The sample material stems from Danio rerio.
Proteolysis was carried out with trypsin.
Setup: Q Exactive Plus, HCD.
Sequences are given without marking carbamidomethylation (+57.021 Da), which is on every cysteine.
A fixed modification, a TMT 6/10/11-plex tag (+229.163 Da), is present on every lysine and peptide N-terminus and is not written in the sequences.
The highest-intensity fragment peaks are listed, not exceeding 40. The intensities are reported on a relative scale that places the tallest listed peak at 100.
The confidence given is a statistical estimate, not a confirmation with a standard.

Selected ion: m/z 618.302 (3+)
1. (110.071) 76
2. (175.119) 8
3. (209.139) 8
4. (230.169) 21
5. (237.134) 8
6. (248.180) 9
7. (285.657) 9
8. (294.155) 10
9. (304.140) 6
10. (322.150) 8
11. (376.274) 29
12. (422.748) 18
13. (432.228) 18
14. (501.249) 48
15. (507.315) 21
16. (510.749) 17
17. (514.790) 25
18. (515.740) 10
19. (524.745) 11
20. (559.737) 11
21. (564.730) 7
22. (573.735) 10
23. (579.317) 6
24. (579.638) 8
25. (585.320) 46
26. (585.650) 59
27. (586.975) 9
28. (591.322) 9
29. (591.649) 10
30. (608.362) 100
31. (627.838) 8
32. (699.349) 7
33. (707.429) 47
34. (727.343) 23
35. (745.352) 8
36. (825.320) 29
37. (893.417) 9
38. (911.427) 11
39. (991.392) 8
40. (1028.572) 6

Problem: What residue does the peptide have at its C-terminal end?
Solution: That is lysine (K).

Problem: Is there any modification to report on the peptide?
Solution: Modified: yes (phosphorylation on S3).

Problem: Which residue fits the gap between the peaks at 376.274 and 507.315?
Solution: Gap: 131.041 | Match: methionine (M) | Residue mass: 131.040

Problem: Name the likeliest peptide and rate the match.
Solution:
* SDS[+79.9663]PEPSHVTMK | 99%

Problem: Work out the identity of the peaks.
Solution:
ion	m/z
imm H	110.07
int(HV-CO)	209.14
tag ion	230.17
int(HV)	237.13
int(PSH-H2O)	304.14
int(PSH)	322.15
y1	376.27
y5^2	422.75
b2	432.23
b3-H3PO4	501.25
y2	507.32
y7^2	514.79
b8-H3PO4^2	524.75
b8-H2O^2	564.73
b8^2	573.74
y8^2	579.32
y3	608.36
y9^2	627.84
y4	707.43
b5-H3PO4	727.34
b5	825.32
b7-H3PO4	911.43
b7-H2O	991.39
y7	1028.57

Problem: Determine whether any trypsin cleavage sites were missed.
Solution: It has none.